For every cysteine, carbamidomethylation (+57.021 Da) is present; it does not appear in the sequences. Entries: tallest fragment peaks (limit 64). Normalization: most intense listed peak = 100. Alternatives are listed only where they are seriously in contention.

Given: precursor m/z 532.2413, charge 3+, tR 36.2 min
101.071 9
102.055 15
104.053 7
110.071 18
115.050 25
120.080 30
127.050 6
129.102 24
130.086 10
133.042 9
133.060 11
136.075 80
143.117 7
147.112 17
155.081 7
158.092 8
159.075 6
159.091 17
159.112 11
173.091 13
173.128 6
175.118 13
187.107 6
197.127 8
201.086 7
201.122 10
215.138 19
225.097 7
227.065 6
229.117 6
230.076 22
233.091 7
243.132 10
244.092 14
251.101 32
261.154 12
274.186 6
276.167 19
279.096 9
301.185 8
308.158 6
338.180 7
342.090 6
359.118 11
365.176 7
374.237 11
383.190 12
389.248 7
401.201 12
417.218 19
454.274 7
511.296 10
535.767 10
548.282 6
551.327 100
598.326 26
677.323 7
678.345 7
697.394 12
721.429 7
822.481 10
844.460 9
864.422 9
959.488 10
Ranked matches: {"GGDYDQDFVSHLNK": 0.99}
PTMs: none; Formula: C69H99N19O25; Calculated monoisotopic mass: 1593.7059 Da; Mass error: -2.4 ppm; Bond coverage: 10 of 13; Measured neutral mass: 1593.702 Da; Termini: one end was not made by the enzyme
Assigned peaks: imm. Y 136.075, imm. F 120.080, y5 598.326, b2 115.050, y1-H2O 129.102, b3 230.076, imm. H 110.071, y1 147.112, y6 697.394, y2 261.154, DQD internal 359.118, y3 374.237, y9-NH3^2+ 535.767, y4 511.296, y8 959.488, y1-NH3 130.086, imm. Q 101.071, y7 844.460, SHL internal 338.180

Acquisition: The origin of the sample is Actinia fragacea. Sample conditions: extract: SDT buffer protein extract, trypsin digest. The peptides result from digestion with trypsin. MS instrument: Q Exactive HF | fragmentation: HCD.